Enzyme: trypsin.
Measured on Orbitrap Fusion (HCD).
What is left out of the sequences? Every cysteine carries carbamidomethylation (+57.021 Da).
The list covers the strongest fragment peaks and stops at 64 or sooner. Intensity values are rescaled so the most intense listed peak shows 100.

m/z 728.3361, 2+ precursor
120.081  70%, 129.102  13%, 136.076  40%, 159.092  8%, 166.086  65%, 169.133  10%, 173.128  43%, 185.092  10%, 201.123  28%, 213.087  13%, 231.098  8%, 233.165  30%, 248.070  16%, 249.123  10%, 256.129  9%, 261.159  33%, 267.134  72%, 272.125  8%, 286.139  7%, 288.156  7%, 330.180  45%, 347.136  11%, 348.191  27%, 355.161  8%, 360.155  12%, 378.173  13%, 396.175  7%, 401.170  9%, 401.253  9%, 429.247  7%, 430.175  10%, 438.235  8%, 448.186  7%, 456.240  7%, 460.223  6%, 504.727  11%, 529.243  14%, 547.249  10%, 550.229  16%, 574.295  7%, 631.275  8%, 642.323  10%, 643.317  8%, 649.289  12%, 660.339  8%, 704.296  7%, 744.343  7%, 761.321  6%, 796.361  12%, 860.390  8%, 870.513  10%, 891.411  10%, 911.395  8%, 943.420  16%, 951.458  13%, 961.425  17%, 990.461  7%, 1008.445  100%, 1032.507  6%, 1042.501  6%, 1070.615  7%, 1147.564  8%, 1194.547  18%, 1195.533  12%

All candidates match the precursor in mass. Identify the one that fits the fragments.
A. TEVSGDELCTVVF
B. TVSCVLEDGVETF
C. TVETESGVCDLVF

Which one? B, TVSCVLEDGVETF.

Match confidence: 0.99
Identified fragments:
120.081,imm. F
166.086,y1
173.128,a2
201.123,b2
213.087,internal ET-H2O
231.098,internal ET
248.070,internal SC
249.123,y2-H2O
267.134,y2
272.125,internal DGV
286.139,internal GVE
288.156,b3
347.136,internal VSC
396.175,y3
430.175,b4-H2O
448.186,b4
460.223,internal SCVL
529.243,b5-H2O
547.249,b5
642.323,b6-H2O
649.289,y6-H2O
660.339,b6
891.411,y8-H2O
943.420,b9-H2O
961.425,b9